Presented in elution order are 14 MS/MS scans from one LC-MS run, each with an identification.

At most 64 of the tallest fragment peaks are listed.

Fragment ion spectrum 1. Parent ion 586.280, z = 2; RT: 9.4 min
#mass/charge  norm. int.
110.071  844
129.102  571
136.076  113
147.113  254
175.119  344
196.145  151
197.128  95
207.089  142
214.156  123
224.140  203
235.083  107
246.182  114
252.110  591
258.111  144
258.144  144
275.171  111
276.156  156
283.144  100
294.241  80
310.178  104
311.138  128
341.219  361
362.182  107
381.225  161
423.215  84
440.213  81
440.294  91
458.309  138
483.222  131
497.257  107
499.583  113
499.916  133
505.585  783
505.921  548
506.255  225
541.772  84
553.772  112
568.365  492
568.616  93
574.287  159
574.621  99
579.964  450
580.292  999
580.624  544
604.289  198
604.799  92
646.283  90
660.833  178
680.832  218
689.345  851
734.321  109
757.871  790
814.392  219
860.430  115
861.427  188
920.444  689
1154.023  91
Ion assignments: 147.11 = y1 +K, 275.17 = y3 +AG, 920.44 = y9, 252.11 = b2 +HN, 734.32 = b7, 129.10 = y1-H2O, 258.14 = y3-NH3, 235.08 = b2-NH3, 483.22 = int PGDNV, 646.28 = int PGDNVY, 110.07 = immonium H, 136.08 = immonium Y
Top candidate: HNPGDNVYAGK (confidence 90%)
Species: Cellulophaga lytica

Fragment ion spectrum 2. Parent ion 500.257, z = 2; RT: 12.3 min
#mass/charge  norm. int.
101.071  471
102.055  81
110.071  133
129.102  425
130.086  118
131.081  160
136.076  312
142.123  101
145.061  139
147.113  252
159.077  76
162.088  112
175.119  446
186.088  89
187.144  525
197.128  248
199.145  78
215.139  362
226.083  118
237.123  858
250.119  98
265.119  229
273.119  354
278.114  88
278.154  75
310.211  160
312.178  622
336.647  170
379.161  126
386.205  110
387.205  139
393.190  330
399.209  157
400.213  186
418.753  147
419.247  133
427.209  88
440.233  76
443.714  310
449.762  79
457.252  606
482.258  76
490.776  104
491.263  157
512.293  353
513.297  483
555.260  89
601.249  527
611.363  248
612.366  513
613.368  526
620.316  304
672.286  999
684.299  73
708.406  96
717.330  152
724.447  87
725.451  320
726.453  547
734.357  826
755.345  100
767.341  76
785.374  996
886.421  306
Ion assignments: 175.12 = y1 +R, 312.18 = y2 +H, 427.21 = y3 +D, 601.25 = y4 +C[+71.0371], 672.29 = y5 +A, 336.65 = y5++, 785.37 = y6 +L, 393.19 = y6++, 886.42 = y7 +T, 443.71 = y7++, 215.14 = b2 +LT, 197.13 = b2-H2O, 310.21 = b3-H2O, 187.14 = a2, 110.07 = immonium H
Top candidate: LTLAC[+71.0371]DHR (confidence 90%)
Species: Cellulophaga lytica
Another precursor seems to contribute: SGQLVLSHR/2 at m/z 498.78, with 145.06 = b2, 273.12 = b3, 386.21 = b4, 399.21 = y3, 512.29 = y4, 611.36 = y5, 724.45 = y6

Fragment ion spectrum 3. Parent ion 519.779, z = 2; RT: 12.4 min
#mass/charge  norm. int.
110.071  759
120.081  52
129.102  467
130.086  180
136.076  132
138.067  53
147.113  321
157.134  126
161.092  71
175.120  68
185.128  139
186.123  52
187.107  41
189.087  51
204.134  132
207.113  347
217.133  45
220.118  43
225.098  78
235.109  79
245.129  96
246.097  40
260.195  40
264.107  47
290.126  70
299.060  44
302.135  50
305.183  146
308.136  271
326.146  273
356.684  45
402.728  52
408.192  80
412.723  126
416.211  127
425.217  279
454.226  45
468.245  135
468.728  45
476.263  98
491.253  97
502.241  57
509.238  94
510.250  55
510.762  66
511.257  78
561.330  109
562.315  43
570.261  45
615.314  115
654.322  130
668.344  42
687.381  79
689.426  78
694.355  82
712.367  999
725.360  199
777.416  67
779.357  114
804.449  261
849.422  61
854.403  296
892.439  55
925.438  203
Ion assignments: 147.11 = y1 +K, 260.20 = y2 +L, 561.33 = y5 +TEA, 689.43 = y6 +K, 804.45 = y7 +D, 402.73 = y7++, 476.26 = y8++ +F, 235.11 = b2 +SF, 779.36 = b7, 892.44 = b8 +L, 129.10 = y1-H2O, 130.09 = y1-NH3, 207.11 = a2, 511.26 = parent-NH3++, 302.14 = int TEA, 120.08 = immonium F
Top candidate: SFDKTEALK (confidence 99%)
Species: Cellulophaga lytica
Another precursor seems to contribute: TSHPFYTGK/2 at m/z 519.25, with 189.09 = b2, 204.13 = y2, 305.18 = y3, 326.15 = b3, 468.25 = y4, 615.31 = y5, 712.37 = y6, 849.42 = y7

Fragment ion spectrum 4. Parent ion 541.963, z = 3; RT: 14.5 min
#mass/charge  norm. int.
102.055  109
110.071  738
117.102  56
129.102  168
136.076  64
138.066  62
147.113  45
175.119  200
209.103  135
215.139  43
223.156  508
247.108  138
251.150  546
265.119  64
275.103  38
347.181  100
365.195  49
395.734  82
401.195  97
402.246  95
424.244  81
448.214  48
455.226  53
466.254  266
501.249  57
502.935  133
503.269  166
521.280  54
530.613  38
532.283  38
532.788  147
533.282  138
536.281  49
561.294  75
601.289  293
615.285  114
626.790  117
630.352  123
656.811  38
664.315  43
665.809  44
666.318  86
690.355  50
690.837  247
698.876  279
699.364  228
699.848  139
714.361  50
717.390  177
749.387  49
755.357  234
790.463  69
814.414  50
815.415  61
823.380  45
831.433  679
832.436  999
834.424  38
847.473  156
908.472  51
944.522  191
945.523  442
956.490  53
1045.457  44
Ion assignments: 175.12 = y1 +R, 402.25 = y4 +GGL, 790.46 = y7 +PYK, 395.73 = y7++, 847.47 = y8 +G, 424.24 = y8++, 630.35 = y12++, 698.88 = y13++ +H, 466.25 = y13+++, 365.20 = b3 +VQH, 664.32 = b6 +NNA, 834.42 = b8 +LG, 347.18 = b3-H2O, 536.28 = parent-NH3+++, 110.07 = immonium H, 136.08 = immonium Y
Top candidate: VQHNNALGPYKGGLR (confidence 99%)
Species: Cellulophaga lytica
Another precursor seems to contribute: HLNGVLSADR/2 at m/z 541.29, with 251.15 = b2, 448.21 = y4, 717.39 = y7, 831.43 = y8, 944.52 = y9

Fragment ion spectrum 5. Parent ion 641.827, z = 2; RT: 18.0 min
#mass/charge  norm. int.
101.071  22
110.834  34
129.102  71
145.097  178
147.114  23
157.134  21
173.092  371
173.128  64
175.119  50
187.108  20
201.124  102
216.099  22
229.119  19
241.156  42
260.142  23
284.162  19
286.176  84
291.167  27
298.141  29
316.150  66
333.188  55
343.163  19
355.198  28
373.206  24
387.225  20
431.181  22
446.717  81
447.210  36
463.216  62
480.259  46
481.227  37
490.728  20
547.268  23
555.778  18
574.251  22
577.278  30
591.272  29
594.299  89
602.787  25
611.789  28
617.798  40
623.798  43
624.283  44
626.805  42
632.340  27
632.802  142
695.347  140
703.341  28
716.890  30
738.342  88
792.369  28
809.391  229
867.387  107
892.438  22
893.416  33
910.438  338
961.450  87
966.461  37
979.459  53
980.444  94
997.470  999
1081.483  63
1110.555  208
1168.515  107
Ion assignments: 175.12 = y1 +R, 333.19 = y3 +SA, 480.26 = y4 +F, 594.30 = y5 +N, 695.35 = y6 +T, 809.39 = y7 +N, 910.44 = y8 +T, 997.47 = y9 +S, 1110.56 = y10 +I, 555.78 = y10++, 173.09 = b2 +TA, 286.18 = b3 +I, 373.21 = b4 +S, 577.28 = y5-NH3, 792.37 = y7-NH3, 893.42 = y8-NH3, 446.72 = y8-H2O++, 447.21 = y8-NH3++, 979.46 = y9-H2O, 980.44 = y9-NH3, 490.73 = y9-NH3++, 547.27 = y10-NH3++, 355.20 = b4-H2O, 145.10 = a2, 216.10 = int TN
Top candidate: TAISTNTNFSAR (confidence 99%)
Species: Cellulophaga lytica
Another precursor seems to contribute: ISDVEFQGDGSK/2 at m/z 641.30, with 147.11 = y1, 201.12 = b2, 291.17 = y3, 316.15 = b3, 463.22 = y5, 591.27 = y6, 738.34 = y7, 867.39 = y8, 1081.48 = y10, 1168.52 = y11

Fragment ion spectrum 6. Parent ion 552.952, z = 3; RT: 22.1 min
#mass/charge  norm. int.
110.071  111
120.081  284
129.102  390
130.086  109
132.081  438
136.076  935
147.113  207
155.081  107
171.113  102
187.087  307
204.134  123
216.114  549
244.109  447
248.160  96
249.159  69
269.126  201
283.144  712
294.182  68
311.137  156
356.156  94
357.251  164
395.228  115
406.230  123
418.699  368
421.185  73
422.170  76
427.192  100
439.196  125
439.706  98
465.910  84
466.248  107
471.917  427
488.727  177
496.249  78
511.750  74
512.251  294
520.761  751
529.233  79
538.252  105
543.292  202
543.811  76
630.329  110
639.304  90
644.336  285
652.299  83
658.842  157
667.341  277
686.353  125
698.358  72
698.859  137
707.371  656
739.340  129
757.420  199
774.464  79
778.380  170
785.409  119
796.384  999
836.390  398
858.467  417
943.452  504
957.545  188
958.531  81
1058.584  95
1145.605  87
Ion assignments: 147.11 = y1 +K, 248.16 = y2 +T, 406.23 = y4 +SA, 543.29 = y5 +H, 644.34 = y6 +T, 757.42 = y7 +L, 858.47 = y8 +T, 957.55 = y9 +V, 1058.58 = y10 +T, 1145.61 = y11 +S, 630.33 = y12++ +N, 658.84 = y13++ +G, 707.37 = y14++ +P, 471.92 = y14+++, 244.11 = b2 +GW, 129.10 = y1-H2O, 130.09 = y1-NH3, 698.36 = y14-H2O++, 698.86 = y14-NH3++, 216.11 = a2, 269.13 = int PGN, 356.16 = int PGNS, 110.07 = immonium H
Top candidate: GWPGNSTVTLTHSATK (confidence 99%)
Species: Cellulophaga lytica
Another precursor seems to contribute: YFENSATFK/2 at m/z 553.76, with 294.18 = y2, 311.14 = b2, 395.23 = y3, 667.34 = y6, 796.38 = y7, 943.45 = y8

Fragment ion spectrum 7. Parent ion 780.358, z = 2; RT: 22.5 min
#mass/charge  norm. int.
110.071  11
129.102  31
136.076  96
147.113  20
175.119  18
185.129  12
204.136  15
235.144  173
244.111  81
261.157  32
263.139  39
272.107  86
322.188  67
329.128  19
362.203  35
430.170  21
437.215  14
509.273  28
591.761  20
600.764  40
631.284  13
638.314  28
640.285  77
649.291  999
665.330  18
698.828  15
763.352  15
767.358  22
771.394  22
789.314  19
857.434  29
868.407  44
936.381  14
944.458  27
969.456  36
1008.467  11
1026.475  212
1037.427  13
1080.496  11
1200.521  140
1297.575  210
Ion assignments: 147.11 = y1 +K, 204.14 = y2 +G, 261.16 = y3 +G, 362.20 = y4 +T, 509.27 = y5 +F, 638.31 = y6 +E, 767.36 = y7 +E, 868.41 = y8 +T, 969.46 = y9 +T, 1026.48 = y10 +G, 1200.52 = y11 +C[+71.0371], 600.76 = y11++, 1297.58 = y12 +P, 649.29 = y12++, 698.83 = y13++ +V, 263.14 = b2 +YV, 129.10 = y1-H2O, 1008.47 = y10-H2O, 591.76 = y11-H2O++, 640.29 = y12-H2O++, 235.14 = a2, 244.11 = int PC[+71.0371]-CO, 272.11 = int PC[+71.0371], 329.13 = int PC[+71.0371]G, 136.08 = immonium Y
Top candidate: YVPC[+71.0371]GTTEEFTGGK (confidence 90%)
Species: Cellulophaga lytica

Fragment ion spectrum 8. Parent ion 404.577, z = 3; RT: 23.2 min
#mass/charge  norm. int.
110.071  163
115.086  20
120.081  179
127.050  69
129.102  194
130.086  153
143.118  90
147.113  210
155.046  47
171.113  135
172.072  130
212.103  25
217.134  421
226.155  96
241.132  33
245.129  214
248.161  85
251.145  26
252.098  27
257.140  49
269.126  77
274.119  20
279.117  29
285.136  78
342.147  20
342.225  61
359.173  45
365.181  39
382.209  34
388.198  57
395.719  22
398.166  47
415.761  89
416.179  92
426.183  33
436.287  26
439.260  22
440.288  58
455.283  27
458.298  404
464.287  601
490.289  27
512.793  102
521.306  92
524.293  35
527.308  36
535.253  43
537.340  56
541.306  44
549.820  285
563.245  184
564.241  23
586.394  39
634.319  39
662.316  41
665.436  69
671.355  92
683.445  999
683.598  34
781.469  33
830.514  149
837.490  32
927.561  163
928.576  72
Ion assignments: 147.11 = y1 +K, 248.16 = y2 +T, 458.30 = y4 +PL, 586.39 = y5 +K, 683.45 = y6 +P, 342.23 = y6++, 830.51 = y7 +F, 415.76 = y7++, 927.56 = y8 +P, 464.29 = y8++, 521.31 = y9++ +N, 549.82 = y10++ +G, 171.11 = b2 +LG, 382.21 = b4 +NP, 129.10 = y1-H2O, 130.09 = y1-NH3, 440.29 = y4-H2O, 665.44 = y6-H2O, 455.28 = y8-H2O++, 512.79 = y9-NH3++, 541.31 = y10-NH3++, 365.18 = b4-NH3, 143.12 = a2, 172.07 = int GN, 212.10 = int NP, 217.13 = int PF-CO, 226.16 = int PK, 245.13 = int PF, 269.13 = int GNP, 359.17 = int NPF, 537.34 = int PKPLT, 120.08 = immonium F
Top candidate: LGNPFPKPLTK (confidence 99%)
Species: Cellulophaga lytica

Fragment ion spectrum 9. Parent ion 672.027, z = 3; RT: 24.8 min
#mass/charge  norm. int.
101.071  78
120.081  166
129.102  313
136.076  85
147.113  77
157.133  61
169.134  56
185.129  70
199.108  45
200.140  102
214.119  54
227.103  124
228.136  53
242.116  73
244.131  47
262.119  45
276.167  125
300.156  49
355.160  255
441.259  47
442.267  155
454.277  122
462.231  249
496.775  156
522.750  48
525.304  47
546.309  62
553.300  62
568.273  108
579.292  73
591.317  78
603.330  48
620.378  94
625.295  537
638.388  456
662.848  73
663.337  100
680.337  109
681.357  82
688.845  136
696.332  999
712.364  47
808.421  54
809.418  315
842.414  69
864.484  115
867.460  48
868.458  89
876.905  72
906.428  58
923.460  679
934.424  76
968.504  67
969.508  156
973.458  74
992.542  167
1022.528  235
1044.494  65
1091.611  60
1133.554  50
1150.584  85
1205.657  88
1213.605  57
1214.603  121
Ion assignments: 276.17 = y2 +TR, 462.23 = y4 +GE, 625.30 = y5 +Y, 696.33 = y6 +A, 809.42 = y7 +I, 923.46 = y8 +N, 1022.53 = y9 +V, 1150.58 = y10 +Q, 688.85 = y12++ +PE, 185.13 = b2 +LA, 442.27 = b4 +KE, 638.39 = b6 +PV, 864.48 = b8 +PE, 992.54 = b9 +Q, 496.78 = b9++, 1091.61 = b10 +V, 546.31 = b10++, 1205.66 = b11 +N, 603.33 = b11++, 906.43 = y8-NH3, 1133.55 = y10-NH3, 680.34 = y12-NH3++, 842.41 = y15-H2O++, 620.38 = b6-H2O, 157.13 = a2, 199.11 = int EP-CO, 200.14 = int AK, 214.12 = int VN, 227.10 = int EP, 228.14 = int QV, 355.16 = int PEQ, 568.27 = int PEQVN, 681.36 = int PEQVNI, 101.07 = immonium Q, 136.08 = immonium Y
Top candidate: LAKEPVPEQVNIAYGETR (confidence 99%)
Species: Cellulophaga lytica

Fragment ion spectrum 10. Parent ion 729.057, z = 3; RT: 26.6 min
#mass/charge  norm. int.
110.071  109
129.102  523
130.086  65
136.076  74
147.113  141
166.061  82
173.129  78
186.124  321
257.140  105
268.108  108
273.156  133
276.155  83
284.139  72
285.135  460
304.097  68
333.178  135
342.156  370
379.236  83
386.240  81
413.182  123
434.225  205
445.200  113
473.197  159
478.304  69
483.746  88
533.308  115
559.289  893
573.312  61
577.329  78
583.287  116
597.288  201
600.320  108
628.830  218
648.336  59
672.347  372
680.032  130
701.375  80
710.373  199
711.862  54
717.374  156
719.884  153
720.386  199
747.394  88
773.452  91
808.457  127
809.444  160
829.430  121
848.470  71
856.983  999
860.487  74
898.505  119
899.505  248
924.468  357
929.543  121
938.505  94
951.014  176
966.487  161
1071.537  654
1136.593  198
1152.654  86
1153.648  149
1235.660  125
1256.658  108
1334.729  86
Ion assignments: 573.31 = y5, 701.38 = y6 +Q, 829.43 = y7 +Q, 966.49 = y8 +H, 483.75 = y8++, 1136.59 = y10 +GI, 1235.66 = y11 +V, 1334.73 = y12 +V, 808.46 = y15++ +PAI, 856.98 = y16++ +P, 951.01 = y18++ +GM, 680.03 = y19+++ +H, 285.14 = b2 +FH, 342.16 = b3 +G, 473.20 = b4 +M, 848.47 = y16-NH3++, 257.14 = a2, 445.20 = a4, 379.24 = int PPAI, 478.30 = int PPAIV, 110.07 = immonium H
Top candidate: FHGMPPAIVVGIHQQAQQAR (confidence 99%)
Species: Cellulophaga lytica
Another precursor seems to contribute: LSGKFDVLYTGEK/2 at m/z 728.89, with 147.11 = y1, 276.16 = y2, 333.18 = y3, 386.24 = b4, 434.23 = y4, 533.31 = b5, 597.29 = y5, 648.34 = b6, 710.37 = y6, 809.44 = y7, 860.49 = b8, 924.47 = y8, 1071.54 = y9, 1256.66 = y11

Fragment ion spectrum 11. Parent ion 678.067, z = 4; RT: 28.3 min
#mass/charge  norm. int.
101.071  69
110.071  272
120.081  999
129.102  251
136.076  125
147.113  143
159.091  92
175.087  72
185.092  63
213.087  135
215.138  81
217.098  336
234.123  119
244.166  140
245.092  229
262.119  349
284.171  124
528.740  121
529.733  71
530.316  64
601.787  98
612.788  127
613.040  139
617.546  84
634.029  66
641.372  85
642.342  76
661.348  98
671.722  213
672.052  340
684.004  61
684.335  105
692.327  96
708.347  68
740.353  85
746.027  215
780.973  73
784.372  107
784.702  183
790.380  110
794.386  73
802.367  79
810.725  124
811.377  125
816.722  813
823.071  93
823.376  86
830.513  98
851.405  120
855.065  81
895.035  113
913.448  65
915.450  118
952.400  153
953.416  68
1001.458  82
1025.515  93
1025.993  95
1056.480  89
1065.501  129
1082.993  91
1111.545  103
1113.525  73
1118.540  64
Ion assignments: 147.11 = y1 +K, 284.17 = y2 +H, 708.35 = y5 +NFY, 823.38 = y6 +D, 952.40 = y7 +E, 1065.50 = y8 +I, 601.79 = y9++ +H, 794.39 = y13++, 851.41 = y14++ +N, 915.45 = y15++ +K, 684.00 = y17+++ +GY, 1118.54 = y18++ +W, 746.03 = y18+++, 784.37 = y19+++ +D, 816.72 = y20+++ +P, 612.79 = y20++++, 262.12 = b2 +FN, 1001.46 = b17++, 855.07 = b21+++, 129.10 = y1-H2O, 245.09 = b2-NH3, 234.12 = a2, 185.09 = int PD-CO, 213.09 = int PD, 101.07 = immonium Q, 110.07 = immonium H, 120.08 = immonium F, 136.08 = immonium Y, 159.09 = immonium W, 613.04 = y20++++ iso1, 684.34 = y17+++ iso1, 784.70 = y19+++ iso1
Top candidate: FNPDWGYKNGQVTHIEDNFYHK (confidence 99%)
Species: Cellulophaga lytica

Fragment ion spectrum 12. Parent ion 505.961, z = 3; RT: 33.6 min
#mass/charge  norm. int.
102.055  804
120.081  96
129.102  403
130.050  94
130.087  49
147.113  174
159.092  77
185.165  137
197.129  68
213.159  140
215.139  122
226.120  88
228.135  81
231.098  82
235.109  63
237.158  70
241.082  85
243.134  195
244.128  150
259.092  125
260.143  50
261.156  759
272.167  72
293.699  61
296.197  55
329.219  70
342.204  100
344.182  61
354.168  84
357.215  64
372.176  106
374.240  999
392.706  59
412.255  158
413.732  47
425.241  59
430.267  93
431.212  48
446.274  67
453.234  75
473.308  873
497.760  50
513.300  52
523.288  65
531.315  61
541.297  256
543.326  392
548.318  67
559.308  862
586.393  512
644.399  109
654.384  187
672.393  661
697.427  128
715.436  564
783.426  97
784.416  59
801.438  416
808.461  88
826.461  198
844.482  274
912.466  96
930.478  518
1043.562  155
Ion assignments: 147.11 = y1 +K, 261.16 = y2 +N, 374.24 = y3 +I, 473.31 = y4 +V, 237.16 = y4++, 586.39 = y5 +L, 293.70 = y5++, 715.44 = y6 +E, 844.48 = y7 +E, 329.22 = b3 +KSL, 430.27 = b4 +T, 559.31 = b5 +E, 672.39 = b6 +L, 801.44 = b7 +E, 930.48 = b8 +E, 1043.56 = b9 +L, 129.10 = y1-H2O, 130.09 = y1-NH3, 244.13 = y2-NH3, 357.22 = y3-NH3, 697.43 = y6-H2O, 826.46 = y7-H2O, 412.26 = b4-H2O, 541.30 = b5-H2O, 654.38 = b6-H2O, 783.43 = b7-H2O, 784.42 = b7-NH3, 392.71 = b7-NH3++, 912.47 = b8-H2O, 531.32 = a5, 644.40 = a6, 185.17 = int LV-CO, 197.13 = int LT-H2O, 213.16 = int LV, 215.14 = int LT, 228.14 = int IN, 231.10 = int TE, 241.08 = int EE-H2O, 243.13 = int EL, 259.09 = int EE, 342.20 = int ELV, 344.18 = int LTE, 354.17 = int ELE-H2O, 372.18 = int ELE, 431.21 = int SLTE, 102.06 = immonium E
Top candidate: KSLTELEELVINK (confidence 99%)
Species: Cellulophaga lytica

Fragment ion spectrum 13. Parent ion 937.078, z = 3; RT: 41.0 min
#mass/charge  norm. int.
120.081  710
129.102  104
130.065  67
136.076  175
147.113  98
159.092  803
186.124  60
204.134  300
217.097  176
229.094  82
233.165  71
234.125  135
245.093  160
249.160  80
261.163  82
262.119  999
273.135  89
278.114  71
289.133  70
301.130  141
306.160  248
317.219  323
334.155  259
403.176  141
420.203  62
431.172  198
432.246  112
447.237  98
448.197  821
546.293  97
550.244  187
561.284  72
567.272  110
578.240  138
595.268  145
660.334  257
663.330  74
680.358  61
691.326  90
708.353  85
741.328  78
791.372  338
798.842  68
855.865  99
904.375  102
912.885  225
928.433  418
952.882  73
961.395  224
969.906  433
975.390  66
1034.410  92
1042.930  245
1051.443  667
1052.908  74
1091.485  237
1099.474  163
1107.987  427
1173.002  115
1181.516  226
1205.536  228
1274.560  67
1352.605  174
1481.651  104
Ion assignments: 147.11 = y1 +K, 204.13 = y2 +G, 317.22 = y3 +L, 432.25 = y4 +D, 546.29 = y5 +N, 660.33 = y6 +N, 791.37 = y7 +M, 928.43 = y8 +H, 1205.54 = y10 +NY, 1352.61 = y11 +F, 1481.65 = y12 +E, 741.33 = y12++, 798.84 = y13++ +D, 855.87 = y14++ +N, 912.89 = y15++ +N, 969.91 = y16++ +N, 1051.44 = y17++ +Y, 1107.99 = y18++ +L, 1181.52 = y19++ +F, 1274.56 = y20++ +W, 262.12 = b2 +FN, 448.20 = b3 +W, 595.27 = b4 +F, 708.35 = b5 +L, 129.10 = y1-H2O, 186.12 = y2-H2O, 904.38 = y15-NH3++, 961.40 = y16-NH3++, 1042.93 = y17-NH3++, 1099.47 = y18-NH3++, 1173.00 = y19-NH3++, 245.09 = b2-NH3, 431.17 = b3-NH3, 578.24 = b4-NH3, 691.33 = b5-NH3, 234.13 = a2, 420.20 = a3, 567.27 = a4, 680.36 = a5, 229.09 = int NN, 273.14 = int NW-CO, 278.11 = int YN, 301.13 = int NW, 306.16 = int WF-CO, 334.16 = int WF, 447.24 = int WFL, 561.28 = int NWFL, 120.08 = immonium F, 136.08 = immonium Y, 159.09 = immonium W
Top candidate: FNWFLYNNNDEFNYHMNNDLGK (confidence 99%)
Species: Cellulophaga lytica

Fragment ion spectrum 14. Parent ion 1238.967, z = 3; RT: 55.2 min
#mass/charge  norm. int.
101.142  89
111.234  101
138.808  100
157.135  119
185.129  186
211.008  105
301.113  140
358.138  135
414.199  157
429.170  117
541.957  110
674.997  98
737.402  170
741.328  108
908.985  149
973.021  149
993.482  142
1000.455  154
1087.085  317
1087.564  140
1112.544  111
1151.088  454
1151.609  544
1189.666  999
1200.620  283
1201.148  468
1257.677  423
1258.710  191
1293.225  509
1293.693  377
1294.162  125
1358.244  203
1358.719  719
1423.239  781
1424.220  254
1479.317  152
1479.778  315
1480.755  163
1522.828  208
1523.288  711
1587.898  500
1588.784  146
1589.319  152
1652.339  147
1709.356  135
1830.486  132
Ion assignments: 737.40 = y6, 1189.67 = y10, 908.99 = y15++, 973.02 = y16++ +Q, 1151.09 = y19++ +ENI, 1200.62 = y20++ +V, 185.13 = b2 +IA, 414.20 = b4 +ND, 1000.46 = b9, 1424.22 = b25-H2O++, 1480.76 = b26-H2O++, 157.14 = a2, 301.11 = int AND, 358.14 = int NDQ
Top candidate: IANDQESLEMALVENIQRQDLDPIEIALSYQR (confidence 90%)
Species: Cellulophaga lytica

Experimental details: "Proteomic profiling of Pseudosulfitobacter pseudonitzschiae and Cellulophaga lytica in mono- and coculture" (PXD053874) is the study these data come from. The study covers Cellulophaga lytica and Pseudosulfitobacter pseudonitzschiae. Protein digestion was performed with trypsin. The instrument was Orbitrap Exploris 480, and the fragmentation method was HCD.